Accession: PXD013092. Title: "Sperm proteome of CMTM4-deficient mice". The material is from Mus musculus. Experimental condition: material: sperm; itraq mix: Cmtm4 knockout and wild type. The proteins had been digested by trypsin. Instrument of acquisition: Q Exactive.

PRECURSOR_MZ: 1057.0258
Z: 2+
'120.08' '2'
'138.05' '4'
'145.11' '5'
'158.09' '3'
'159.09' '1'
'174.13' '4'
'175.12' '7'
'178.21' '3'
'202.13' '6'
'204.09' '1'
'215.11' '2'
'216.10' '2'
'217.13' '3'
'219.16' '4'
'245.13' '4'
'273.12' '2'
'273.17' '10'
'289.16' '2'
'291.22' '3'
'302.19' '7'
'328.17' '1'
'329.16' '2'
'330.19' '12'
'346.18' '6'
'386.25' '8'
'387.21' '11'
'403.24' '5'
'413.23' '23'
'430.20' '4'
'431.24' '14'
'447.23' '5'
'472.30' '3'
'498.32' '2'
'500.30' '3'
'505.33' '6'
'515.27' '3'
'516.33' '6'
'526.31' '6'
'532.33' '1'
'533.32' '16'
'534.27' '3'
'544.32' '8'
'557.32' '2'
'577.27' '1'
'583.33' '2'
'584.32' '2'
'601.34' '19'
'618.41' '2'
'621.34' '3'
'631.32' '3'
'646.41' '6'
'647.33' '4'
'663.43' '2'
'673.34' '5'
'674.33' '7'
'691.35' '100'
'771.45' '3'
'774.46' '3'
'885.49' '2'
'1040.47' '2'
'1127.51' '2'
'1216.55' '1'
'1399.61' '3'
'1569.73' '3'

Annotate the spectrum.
{"175.12": "y1 +R", "289.16": "y3 +GG", "346.18": "y4 +G", "447.23": "y5 +T", "691.35": "y7 +PF", "1040.47": "y10 +FSD", "1127.51": "y11 +S", "1399.61": "y14 +GNT", "1569.73": "y16 +GL", "202.13": "b1 +[+144.1021]-G", "330.19": "b2 +Q", "431.24": "b3 +T", "544.32": "b4 +L", "601.34": "b5 +G", "771.45": "b7 +LG", "885.49": "b8 +N", "158.09": "y1-NH3", "215.11": "y2-NH3", "329.16": "y4-NH3", "430.20": "y5-NH3", "577.27": "y6-NH3", "673.34": "y7-H2O", "674.33": "y7-NH3", "413.23": "b3-H2O", "526.31": "b4-H2O", "583.33": "b5-H2O", "584.32": "b5-NH3", "174.13": "a1", "302.19": "a2", "403.24": "a3", "516.33": "a4", "216.10": "internal-NT", "217.13": "internal-PF-CO", "245.13": "internal-PF", "273.12": "internal-GNT", "120.08": "Imm-F", "145.11": "tag ion"}

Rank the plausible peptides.
[+144.1021]-GQTLGLGNTSFSDPFTGGGR
Posterior probability: 0.99
Also possible: none

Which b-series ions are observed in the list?
b1, b2, b3, b4, b5, b7 and b8.

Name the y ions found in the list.
y1, y3, y4, y5, y7, y10, y11, y14 and y16.